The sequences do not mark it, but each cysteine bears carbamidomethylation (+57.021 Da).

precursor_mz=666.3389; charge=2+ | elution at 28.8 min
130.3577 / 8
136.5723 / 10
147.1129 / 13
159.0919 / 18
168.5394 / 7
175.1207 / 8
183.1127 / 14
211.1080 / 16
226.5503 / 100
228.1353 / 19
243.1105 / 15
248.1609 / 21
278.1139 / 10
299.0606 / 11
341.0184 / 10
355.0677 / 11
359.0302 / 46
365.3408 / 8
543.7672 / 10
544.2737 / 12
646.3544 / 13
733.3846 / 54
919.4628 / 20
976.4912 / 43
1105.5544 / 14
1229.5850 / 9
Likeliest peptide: LNQGWSANNVTK - almost certain, 99%
Modified residues: none | Molecular formula: C57H90N18O19 | Theoretical neutral mass: 1330.6630 Da | Precursor error: +0.2 ppm | Explained intensity: 49% | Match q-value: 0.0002
What each peak is:
130.3577 / 8 (none)
136.5723 / 10 (none)
147.1129 / 13 (y1)
159.0919 / 18 (immonium W)
168.5394 / 7 (none)
175.1207 / 8 (none)
183.1127 / 14 (none)
211.1080 / 16 (b2-17)
226.5503 / 100 (none)
228.1353 / 19 (b2)
243.1105 / 15 (int(NQ))
248.1609 / 21 (y2)
278.1139 / 10 (none)
299.0606 / 11 (none)
341.0184 / 10 (none)
355.0677 / 11 (none)
359.0302 / 46 (none)
365.3408 / 8 (none)
543.7672 / 10 (y10-18^2+)
544.2737 / 12 (y10-18^2+ isotope)
646.3544 / 13 (y6)
733.3846 / 54 (y7)
919.4628 / 20 (y8)
976.4912 / 43 (y9)
1105.5544 / 14 (none)
1229.5850 / 9 (none)

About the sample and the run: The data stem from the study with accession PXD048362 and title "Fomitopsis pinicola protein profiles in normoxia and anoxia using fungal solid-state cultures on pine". The sample originates from Fomitopsis pinicola. Proteolytic enzyme: trypsin. Measured on Orbitrap Exploris 480.